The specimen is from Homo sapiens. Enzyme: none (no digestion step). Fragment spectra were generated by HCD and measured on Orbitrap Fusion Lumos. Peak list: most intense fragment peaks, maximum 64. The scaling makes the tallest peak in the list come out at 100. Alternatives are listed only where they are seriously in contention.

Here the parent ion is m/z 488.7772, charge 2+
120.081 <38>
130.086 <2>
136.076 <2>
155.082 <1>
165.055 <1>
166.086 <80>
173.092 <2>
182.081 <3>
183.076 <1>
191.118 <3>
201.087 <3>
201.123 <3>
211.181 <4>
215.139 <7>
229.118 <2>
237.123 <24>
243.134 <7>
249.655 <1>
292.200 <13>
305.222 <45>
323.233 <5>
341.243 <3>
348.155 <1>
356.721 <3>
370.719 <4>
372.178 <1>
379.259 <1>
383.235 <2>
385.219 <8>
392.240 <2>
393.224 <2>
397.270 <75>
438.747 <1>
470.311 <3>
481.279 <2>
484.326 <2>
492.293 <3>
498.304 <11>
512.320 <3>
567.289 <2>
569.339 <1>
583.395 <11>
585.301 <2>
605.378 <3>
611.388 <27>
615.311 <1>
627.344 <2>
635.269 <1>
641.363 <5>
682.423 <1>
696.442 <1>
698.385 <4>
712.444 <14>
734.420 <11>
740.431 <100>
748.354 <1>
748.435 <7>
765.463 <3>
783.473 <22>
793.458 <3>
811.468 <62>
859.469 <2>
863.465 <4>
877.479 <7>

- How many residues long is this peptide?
  It has 8 residues.

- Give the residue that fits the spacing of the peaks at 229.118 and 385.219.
  Peak-to-peak difference 156.101; matches arginine (R), residue mass 156.101.

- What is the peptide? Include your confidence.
  VERLIEAF (very high, 99%)

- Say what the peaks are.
  120.08,imm F
166.09,y1
173.09,int EA-CO
183.08,int EA-H2O
201.09,int EA
201.12,a2
215.14,int IE-CO
229.12,b2
237.12,y2
243.13,int IE
249.66,b4^2
348.16,y3-H2O
370.72,b6^2
385.22,b3
470.31,a4
481.28,b4-NH3
498.30,b4
512.32,int ERLI
583.40,a5
611.39,b5
740.43,b6
748.44,y6
783.47,a7
793.46,b7-H2O
811.47,b7
859.47,y7-H2O
877.48,y7

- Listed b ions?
  b2, b3, b4, b5, b6 and b7.

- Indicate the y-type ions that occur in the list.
  y1, y2, y6 and y7.

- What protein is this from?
  IQ motif and SEC7 domain-containing protein 2 (IQSEC2, Q5JU85), residues 853 to 860; number of other genes with the same peptide: 2.